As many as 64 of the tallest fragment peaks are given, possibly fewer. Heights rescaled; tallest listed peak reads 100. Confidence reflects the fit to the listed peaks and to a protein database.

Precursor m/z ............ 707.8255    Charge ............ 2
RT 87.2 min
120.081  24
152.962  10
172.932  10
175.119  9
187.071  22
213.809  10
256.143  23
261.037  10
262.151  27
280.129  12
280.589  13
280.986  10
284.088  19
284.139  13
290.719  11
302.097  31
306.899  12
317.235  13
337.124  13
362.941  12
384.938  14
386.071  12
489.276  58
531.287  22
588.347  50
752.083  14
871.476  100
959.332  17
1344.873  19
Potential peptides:
1. [Gln->pyro-Glu]-QMGEDPWVNISR - 90%
Formula: C61H91N17O20S; Monoisotopic mass: 1413.6347 Da; Mass error: +1.2 ppm; Matched intensity: 58%; Taxon: Candidatus Thiodictyon; Order not fixed by the main ion series: Q1-D5, P6-W7, N9-I10
Ion assignments: y1 at 175.119; internal GE at 187.071; internal PW-CO at 256.143; y2 at 262.151; internal GED-H2O at 284.088; internal PW at 284.139; internal GED at 302.097; y4 at 489.276; y5 at 588.347; y7 at 871.476

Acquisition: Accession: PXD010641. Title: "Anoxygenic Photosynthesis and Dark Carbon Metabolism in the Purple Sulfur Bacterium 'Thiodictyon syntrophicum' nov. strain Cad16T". The sample comes from Candidatus Thiodictyon syntrophicum str. Cad16. Sample details: strain: Cad16T; genome: GCA_002813775.1; material: cells from in situ dialysis bag culture; medium: autotrophic Pfennig's medium II; setting: Lake Cadagno chemocline, in situ. Protease: trypsin. Instrument = Q Exactive; fragmentation = HCD.